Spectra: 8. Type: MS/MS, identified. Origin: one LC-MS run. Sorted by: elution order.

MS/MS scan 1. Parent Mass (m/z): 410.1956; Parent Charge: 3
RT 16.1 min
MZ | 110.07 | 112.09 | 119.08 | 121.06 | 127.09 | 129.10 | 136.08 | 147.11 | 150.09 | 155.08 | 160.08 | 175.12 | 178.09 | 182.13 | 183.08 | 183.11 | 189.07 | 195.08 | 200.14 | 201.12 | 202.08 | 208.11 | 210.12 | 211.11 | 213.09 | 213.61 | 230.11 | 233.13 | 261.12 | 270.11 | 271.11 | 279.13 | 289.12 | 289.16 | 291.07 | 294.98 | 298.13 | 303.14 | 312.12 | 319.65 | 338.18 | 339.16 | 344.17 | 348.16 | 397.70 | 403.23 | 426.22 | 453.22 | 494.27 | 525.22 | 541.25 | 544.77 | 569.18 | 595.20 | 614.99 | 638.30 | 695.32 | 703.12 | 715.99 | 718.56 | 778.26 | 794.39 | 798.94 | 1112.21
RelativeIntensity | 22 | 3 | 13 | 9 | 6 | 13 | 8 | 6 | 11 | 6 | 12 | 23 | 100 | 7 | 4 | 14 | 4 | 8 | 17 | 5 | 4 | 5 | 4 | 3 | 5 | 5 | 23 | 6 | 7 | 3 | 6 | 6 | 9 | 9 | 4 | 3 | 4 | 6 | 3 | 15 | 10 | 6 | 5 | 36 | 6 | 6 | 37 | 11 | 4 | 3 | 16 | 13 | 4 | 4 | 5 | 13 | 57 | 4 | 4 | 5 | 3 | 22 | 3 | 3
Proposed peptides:
- [+42.0106]-YTQVGPDHNR - 99%
Precursor error: +1.4 ppm
Protein's organism: Homo sapiens
Interpreted peaks:
m/z 110.07: imm. H
m/z 112.09: imm. R-NH3
m/z 127.09: internal-GP-CO
m/z 136.08: imm. Y
m/z 155.08: internal-GP
m/z 175.12: y1
m/z 178.09: a1
m/z 213.09: internal-PD
m/z 213.61: y3^2
m/z 230.11: internal-TQ
m/z 270.11: internal-GPD
m/z 279.13: a2
m/z 289.12: b2-H2O
m/z 289.16: y2
m/z 319.65: y5^2
m/z 339.16: y6-H2O^2
m/z 348.16: y6^2
m/z 397.70: y7^2
m/z 426.22: y3
m/z 453.22: y8-NH3^2
m/z 541.25: y4
m/z 638.30: y5
m/z 695.32: y6
m/z 794.39: y7

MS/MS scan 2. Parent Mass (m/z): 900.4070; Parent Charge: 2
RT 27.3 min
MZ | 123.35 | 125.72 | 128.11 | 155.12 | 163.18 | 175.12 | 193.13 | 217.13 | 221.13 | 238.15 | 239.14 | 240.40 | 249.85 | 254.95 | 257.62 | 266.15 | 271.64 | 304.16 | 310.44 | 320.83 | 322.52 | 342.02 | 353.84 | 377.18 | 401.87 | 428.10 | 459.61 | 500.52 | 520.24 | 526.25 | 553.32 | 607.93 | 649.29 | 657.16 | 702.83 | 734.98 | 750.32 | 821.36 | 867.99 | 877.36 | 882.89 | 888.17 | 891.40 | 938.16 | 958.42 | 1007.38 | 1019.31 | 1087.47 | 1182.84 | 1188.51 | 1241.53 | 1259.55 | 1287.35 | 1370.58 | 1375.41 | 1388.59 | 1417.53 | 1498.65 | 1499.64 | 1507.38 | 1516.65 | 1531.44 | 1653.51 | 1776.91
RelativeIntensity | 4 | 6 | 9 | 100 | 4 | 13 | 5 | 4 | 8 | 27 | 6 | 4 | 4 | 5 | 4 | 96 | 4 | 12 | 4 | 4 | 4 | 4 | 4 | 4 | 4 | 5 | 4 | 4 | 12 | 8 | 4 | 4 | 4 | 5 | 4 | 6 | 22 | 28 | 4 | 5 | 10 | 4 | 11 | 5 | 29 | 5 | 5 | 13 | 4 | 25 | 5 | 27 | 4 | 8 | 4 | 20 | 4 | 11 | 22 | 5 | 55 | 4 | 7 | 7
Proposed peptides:
- [+42.0106]-LQQEATEHATESEER - 99%
Precursor error: +1.4 ppm
Protein's organism: Homo sapiens
Interpreted peaks:
m/z 128.11: a1
m/z 175.12: y1
m/z 266.15: b2-H2O
m/z 304.16: y2
m/z 520.24: y4
m/z 649.29: y5
m/z 750.32: y6
m/z 821.36: y7
m/z 891.40: parent-H2O^2
m/z 958.42: y8
m/z 1087.47: y9
m/z 1188.51: y10
m/z 1241.53: y11-H2O
m/z 1259.55: y11
m/z 1370.58: y12-H2O
m/z 1388.59: y12
m/z 1498.65: y13-H2O
m/z 1499.64: y13-NH3
m/z 1516.65: y13

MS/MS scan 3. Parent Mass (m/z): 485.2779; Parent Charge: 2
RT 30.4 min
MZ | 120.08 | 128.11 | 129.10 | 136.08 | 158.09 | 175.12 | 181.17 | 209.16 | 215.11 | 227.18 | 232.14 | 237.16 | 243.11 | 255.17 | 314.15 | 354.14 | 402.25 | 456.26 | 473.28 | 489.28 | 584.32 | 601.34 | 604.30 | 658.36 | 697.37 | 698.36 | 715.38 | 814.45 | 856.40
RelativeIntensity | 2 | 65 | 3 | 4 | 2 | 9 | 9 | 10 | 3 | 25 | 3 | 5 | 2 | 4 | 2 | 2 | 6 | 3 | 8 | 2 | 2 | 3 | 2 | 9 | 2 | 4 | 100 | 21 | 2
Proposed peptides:
- [+42.0106]-LVGGQAGLGR - 99%
Precursor error: +0.9 ppm
Protein's organism: Homo sapiens
Interpreted peaks:
m/z 128.11: a1
m/z 158.09: y1-NH3
m/z 175.12: y1
m/z 215.11: y2-NH3
m/z 227.18: a2
m/z 232.14: y2
m/z 237.16: b2-H2O
m/z 243.11: internal-GGQ
m/z 255.17: b2
m/z 314.15: internal-GGQA
m/z 402.25: y4
m/z 456.26: y5-NH3
m/z 473.28: y5
m/z 584.32: y6-NH3
m/z 601.34: y6
m/z 658.36: y7
m/z 698.36: y8-NH3
m/z 715.38: y8
m/z 814.45: y9

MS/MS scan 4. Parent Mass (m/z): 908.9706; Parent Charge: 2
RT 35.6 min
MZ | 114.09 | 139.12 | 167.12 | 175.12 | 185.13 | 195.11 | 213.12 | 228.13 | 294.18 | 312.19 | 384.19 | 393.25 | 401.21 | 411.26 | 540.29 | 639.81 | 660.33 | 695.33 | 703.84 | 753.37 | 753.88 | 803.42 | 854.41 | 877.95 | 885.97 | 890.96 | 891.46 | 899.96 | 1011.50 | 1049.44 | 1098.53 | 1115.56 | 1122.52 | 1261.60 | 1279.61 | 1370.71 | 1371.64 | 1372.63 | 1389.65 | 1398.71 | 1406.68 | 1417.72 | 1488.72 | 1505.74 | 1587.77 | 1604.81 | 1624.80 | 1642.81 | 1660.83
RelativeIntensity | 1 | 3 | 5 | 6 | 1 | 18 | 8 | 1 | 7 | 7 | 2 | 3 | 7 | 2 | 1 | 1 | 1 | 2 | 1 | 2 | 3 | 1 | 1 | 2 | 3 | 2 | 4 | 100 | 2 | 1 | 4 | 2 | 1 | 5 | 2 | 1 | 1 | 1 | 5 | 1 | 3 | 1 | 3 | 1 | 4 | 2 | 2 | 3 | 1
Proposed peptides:
- [+42.0106]-VAVVQYSGTGQQRPER - 90%
Precursor error: +2.1 ppm
Protein's organism: Homo sapiens
Interpreted peaks:
m/z 114.09: a1
m/z 175.12: y1
m/z 185.13: a2
m/z 195.11: b2-H2O
m/z 213.12: b2
m/z 228.13: internal-VQ
m/z 294.18: b3-H2O
m/z 312.19: b3
m/z 384.19: y3-NH3
m/z 393.25: b4-H2O
m/z 401.21: y3
m/z 411.26: b4
m/z 540.29: y4-NH3
m/z 639.81: y11^2
m/z 695.33: y12-NH3^2
m/z 703.84: y12^2
m/z 753.37: y13^2
m/z 753.88: y13^2 13C
m/z 899.96: parent-H2O^2
m/z 1011.50: y9-NH3
m/z 1098.53: y10-NH3
m/z 1115.56: y10
m/z 1261.60: y11-NH3
m/z 1389.65: y12-NH3
m/z 1398.71: b13-H2O
m/z 1406.68: y12
m/z 1488.72: y13-NH3
m/z 1505.74: y13
m/z 1587.77: y14-NH3
m/z 1604.81: y14
m/z 1624.80: b15-H2O
m/z 1642.81: b15

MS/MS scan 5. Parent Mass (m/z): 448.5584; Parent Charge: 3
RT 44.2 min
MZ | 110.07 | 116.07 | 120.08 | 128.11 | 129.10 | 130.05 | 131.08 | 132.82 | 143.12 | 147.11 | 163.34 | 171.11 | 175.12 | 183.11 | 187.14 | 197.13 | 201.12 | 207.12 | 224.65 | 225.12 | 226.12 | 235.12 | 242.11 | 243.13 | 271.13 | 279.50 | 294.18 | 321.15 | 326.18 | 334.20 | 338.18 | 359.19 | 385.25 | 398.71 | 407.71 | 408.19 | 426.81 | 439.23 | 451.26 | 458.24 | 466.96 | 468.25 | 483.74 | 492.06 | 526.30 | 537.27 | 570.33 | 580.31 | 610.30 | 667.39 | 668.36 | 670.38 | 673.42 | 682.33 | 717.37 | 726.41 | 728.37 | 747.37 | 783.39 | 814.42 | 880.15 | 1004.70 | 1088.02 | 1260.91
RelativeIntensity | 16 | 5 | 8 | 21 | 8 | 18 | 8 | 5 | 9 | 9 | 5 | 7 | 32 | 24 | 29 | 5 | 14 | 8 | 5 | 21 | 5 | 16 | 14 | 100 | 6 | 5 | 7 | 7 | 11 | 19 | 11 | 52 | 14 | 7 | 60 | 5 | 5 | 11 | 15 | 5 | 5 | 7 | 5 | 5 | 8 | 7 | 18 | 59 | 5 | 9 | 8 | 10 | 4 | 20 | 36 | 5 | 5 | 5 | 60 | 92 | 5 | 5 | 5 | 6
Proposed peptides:
- [+42.0106]-DIASTPHELYR - 99%
Precursor error: +1.2 ppm
Protein's organism: Homo sapiens
Interpreted peaks:
m/z 110.07: imm. H
m/z 130.05: a1
m/z 175.12: y1
m/z 207.12: internal-PH-CO
m/z 235.12: internal-PH
m/z 243.13: a2
m/z 271.13: b2
m/z 321.15: y2-NH3
m/z 338.18: y2
m/z 359.19: y5^2
m/z 398.71: y6-H2O^2
m/z 407.71: y6^2
m/z 451.26: y3
m/z 458.24: y7^2
m/z 537.27: y9^2
m/z 580.31: y4
m/z 717.37: y5
m/z 814.42: y6

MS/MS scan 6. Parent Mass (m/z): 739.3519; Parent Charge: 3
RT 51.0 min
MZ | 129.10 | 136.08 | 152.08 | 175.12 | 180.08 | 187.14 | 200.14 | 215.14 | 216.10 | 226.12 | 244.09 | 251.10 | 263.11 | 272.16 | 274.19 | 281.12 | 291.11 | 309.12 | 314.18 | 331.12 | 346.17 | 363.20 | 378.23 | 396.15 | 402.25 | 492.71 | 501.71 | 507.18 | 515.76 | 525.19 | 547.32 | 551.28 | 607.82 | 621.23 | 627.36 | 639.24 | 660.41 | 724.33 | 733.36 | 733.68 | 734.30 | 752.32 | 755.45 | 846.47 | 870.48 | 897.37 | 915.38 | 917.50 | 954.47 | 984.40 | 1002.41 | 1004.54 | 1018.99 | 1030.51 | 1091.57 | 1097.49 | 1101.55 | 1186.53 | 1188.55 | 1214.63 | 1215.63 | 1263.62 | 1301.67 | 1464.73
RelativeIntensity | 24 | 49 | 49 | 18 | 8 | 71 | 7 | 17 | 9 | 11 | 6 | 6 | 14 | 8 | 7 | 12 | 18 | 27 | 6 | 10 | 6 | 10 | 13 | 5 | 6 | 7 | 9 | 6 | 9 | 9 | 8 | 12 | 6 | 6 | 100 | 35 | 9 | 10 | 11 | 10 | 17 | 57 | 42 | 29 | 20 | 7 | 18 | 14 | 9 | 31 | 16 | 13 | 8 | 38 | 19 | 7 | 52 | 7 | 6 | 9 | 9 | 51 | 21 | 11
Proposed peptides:
- [+42.0106]-HESENLYSIAC[+57.0215]DKPQQVR - 99%
Precursor error: +0.5 ppm
Protein's organism: Homo sapiens
Interpreted peaks:
m/z 136.08: imm. Y
m/z 152.08: a1
m/z 175.12: y1
m/z 180.08: b1
m/z 216.10: internal-EN-CO
m/z 226.12: internal-PQ
m/z 244.09: internal-EN
m/z 251.10: internal-YS
m/z 272.16: internal-SIA
m/z 274.19: y2
m/z 281.12: a2
m/z 291.11: b2-H2O
m/z 309.12: b2
m/z 314.18: y5^2
m/z 331.12: internal-SEN
m/z 378.23: y6^2
m/z 396.15: b3
m/z 402.25: y3
m/z 492.71: b8-H2O^2
m/z 501.71: b8^2
m/z 507.18: b4-H2O
m/z 515.76: y8^2
m/z 525.19: b4
m/z 551.28: y9^2
m/z 607.82: y10^2
m/z 621.23: b5-H2O
m/z 627.36: y5
m/z 639.24: b5
m/z 724.33: a6
m/z 733.68: parent-NH3^3
m/z 734.30: b6-H2O
m/z 752.32: b6
m/z 755.45: y6
m/z 870.48: y7
m/z 897.37: b7-H2O
m/z 915.38: b7
m/z 954.47: y16^2
m/z 984.40: b8-H2O
m/z 1002.41: b8
m/z 1018.99: y17^2
m/z 1030.51: y8
m/z 1097.49: b9-H2O
m/z 1101.55: y9
m/z 1186.53: b10
m/z 1214.63: y10
m/z 1215.63: y10 13C
m/z 1301.67: y11
m/z 1464.73: y12

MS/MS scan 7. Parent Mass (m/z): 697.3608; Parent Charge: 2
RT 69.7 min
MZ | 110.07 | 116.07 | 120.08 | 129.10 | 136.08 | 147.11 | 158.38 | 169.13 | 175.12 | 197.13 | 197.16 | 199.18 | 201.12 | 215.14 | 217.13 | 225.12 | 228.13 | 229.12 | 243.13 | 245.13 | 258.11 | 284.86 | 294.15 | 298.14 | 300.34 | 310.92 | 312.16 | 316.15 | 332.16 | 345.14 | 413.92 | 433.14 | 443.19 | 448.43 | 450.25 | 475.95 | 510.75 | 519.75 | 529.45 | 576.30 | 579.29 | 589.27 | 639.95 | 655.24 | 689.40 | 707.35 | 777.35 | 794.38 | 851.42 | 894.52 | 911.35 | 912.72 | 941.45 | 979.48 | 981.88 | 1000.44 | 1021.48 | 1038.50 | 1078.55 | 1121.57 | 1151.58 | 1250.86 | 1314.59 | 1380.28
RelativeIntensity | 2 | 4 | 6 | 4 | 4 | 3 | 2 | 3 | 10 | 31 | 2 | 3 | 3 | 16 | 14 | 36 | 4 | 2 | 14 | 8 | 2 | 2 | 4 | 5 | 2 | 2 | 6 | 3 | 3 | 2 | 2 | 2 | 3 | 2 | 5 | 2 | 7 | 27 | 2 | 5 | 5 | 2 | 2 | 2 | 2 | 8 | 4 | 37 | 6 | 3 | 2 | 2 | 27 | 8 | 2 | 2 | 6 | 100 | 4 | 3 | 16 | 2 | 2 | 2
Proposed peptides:
- [+42.0106]-TVLPFSQEFQR - 99%
Precursor error: +2.4 ppm
Protein's organism: Homo sapiens
Interpreted peaks:
m/z 116.07: a1
m/z 120.08: imm. F
m/z 175.12: y1
m/z 215.14: a2
m/z 217.13: internal-PF-CO
m/z 225.12: b2-H2O
m/z 243.13: b2
m/z 245.13: internal-PF
m/z 258.11: internal-QE
m/z 332.16: internal-PFS
m/z 345.14: internal-SQE
m/z 450.25: y3
m/z 510.75: y8-H2O^2
m/z 519.75: y8^2
m/z 576.30: y9^2
m/z 579.29: y4
m/z 707.35: y5
m/z 777.35: y6-NH3
m/z 794.38: y6
m/z 941.45: y7
m/z 1021.48: y8-NH3
m/z 1038.50: y8
m/z 1151.58: y9

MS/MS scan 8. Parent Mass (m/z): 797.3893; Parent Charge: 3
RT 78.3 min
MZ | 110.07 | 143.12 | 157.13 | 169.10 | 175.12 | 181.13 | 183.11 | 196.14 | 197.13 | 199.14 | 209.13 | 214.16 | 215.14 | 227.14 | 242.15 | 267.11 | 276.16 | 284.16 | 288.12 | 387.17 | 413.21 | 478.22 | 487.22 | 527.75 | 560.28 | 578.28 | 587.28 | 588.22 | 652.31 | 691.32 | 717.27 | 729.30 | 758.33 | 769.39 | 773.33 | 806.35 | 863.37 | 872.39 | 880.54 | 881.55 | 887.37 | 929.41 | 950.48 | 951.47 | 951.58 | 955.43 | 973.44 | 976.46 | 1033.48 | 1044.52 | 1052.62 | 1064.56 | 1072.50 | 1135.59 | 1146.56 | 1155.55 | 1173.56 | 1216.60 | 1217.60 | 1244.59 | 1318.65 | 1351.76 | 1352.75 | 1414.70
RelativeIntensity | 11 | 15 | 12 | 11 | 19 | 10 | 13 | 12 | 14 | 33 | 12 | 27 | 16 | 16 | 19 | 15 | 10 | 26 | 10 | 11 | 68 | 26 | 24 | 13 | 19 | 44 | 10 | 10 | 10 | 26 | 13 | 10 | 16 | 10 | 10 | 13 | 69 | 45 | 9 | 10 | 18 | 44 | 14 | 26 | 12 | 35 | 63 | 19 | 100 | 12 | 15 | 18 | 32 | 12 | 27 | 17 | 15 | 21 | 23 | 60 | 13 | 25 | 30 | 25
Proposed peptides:
- [+42.0106]-ALC[+57.0215]DRDVTVTAIGIGDMFHEK - 99%
Precursor error: +2.3 ppm
Protein's organism: Homo sapiens
Interpreted peaks:
m/z 110.07: imm. H
m/z 199.14: a2
m/z 209.13: b2-H2O
m/z 227.14: b2
m/z 242.15: internal-AIG
m/z 267.11: internal-HE
m/z 276.16: y2
m/z 387.17: b3
m/z 413.21: y3
m/z 478.22: b8-H2O^2
m/z 487.22: b8^2
m/z 527.75: b9-H2O^2
m/z 560.28: y4
m/z 578.28: b10-H2O^2
m/z 587.28: b10^2
m/z 691.32: y5
m/z 773.33: b6
m/z 806.35: y6
m/z 863.37: y7
m/z 872.39: b7
m/z 955.43: b8-H2O
m/z 973.44: b8
m/z 976.46: y8
m/z 1033.48: y9
m/z 1044.52: a9
m/z 1072.50: b9
m/z 1146.56: y10
m/z 1155.55: b10-H2O
m/z 1173.56: b10
m/z 1216.60: a11
m/z 1217.60: y11
m/z 1244.59: b11
m/z 1318.65: y12
m/z 1414.70: b13

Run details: Derived from Homo sapiens. Conditions of this sample: clinical group: histologically normal; time: adult; material: testis; extract: SDS-PAGE gel protein fractionation; method: gel fractionation, LTQ Orbitrap Elite; fraction: 06. Proteolysis was carried out with trypsin. Fragmentation was done with HCD.